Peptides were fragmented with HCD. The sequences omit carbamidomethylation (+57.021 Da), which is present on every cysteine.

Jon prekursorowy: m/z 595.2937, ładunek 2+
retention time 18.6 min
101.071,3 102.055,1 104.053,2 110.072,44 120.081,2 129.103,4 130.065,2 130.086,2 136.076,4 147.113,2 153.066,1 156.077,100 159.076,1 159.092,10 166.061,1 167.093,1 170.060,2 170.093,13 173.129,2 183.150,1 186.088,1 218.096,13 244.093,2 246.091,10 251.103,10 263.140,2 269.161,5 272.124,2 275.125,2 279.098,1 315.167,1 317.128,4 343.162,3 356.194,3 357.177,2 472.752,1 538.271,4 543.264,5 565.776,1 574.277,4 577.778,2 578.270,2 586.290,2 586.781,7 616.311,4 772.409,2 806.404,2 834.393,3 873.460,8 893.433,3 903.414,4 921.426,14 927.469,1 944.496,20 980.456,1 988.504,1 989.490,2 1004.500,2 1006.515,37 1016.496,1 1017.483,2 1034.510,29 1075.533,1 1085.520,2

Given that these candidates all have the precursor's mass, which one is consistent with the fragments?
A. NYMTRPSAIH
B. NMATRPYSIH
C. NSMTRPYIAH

(B)
Matching the b and y ions to the spectrum gives 6 for A, 16 for B and 5 for C.

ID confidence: 0.99
Fragment assignments:
m/z 156.077: y1
m/z 110.072: imm H
m/z 1006.515: a9
m/z 1034.510: b9
m/z 944.496: y8
m/z 921.426: b8
m/z 218.096: a2
m/z 246.091: b2
m/z 251.103: int. YS
m/z 873.460: y7
m/z 586.781: prec-NH3^2
m/z 269.161: y2
m/z 574.277: b5
m/z 538.271: y9^2
m/z 616.311: y5
m/z 136.076: imm Y
m/z 317.128: b3
m/z 903.414: b8-H2O
m/z 893.433: a8
m/z 834.393: b7
m/z 356.194: y3
m/z 1017.483: b9-NH3
m/z 772.409: y6
m/z 586.290: prec-H2O^2
m/z 104.053: imm M
m/z 806.404: a7
m/z 472.752: y8^2
m/z 1075.533: y9
m/z 1016.496: b9-H2O
m/z 927.469: y8-NH3